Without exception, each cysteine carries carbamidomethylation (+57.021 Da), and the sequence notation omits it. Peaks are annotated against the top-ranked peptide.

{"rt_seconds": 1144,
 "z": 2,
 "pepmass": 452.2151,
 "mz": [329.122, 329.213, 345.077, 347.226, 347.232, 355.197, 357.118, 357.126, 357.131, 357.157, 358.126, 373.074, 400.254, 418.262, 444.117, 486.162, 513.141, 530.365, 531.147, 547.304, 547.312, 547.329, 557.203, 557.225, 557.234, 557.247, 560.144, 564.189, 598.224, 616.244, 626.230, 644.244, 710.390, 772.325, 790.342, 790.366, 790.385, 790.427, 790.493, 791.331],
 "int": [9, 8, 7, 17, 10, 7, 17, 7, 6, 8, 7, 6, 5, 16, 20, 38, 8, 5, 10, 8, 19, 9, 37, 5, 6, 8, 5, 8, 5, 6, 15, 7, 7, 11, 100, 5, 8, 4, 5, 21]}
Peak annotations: {"347.232": "y3", "418.262": "y4", "547.312": "y5", "790.342": "y6", "357.118": "b2", "486.162": "b3", "557.203": "b4", "644.244": "b5", "329.213": "y3-H2O", "400.254": "y4-H2O", "772.325": "y6-H2O", "626.230": "b5-H2O", "329.122": "a2", "616.244": "a5", "444.117": "int Y[Phospho]EA", "531.147": "int Y[Phospho]EAS"}
Best candidate: IY[Phospho]EASIK, probability 0.99
Calculated mass: 902.4151 Da
Error: +0.7 ppm
Share of listed intensity explained: 64%
Bond coverage: 5 of 6
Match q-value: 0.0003
Protein: AT-rich interactive domain-containing protein 4A (ARID4A, P29374)
Location: 591-597
Species: Homo sapiens
Observed mass: 902.416 Da

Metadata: Sampled organism(s): Homo sapiens. Experimental condition: strain: HEK293T; material: cell lysate; extract: TiO2 phosphopeptide enrichment. Proteins were cut into peptides with trypsin.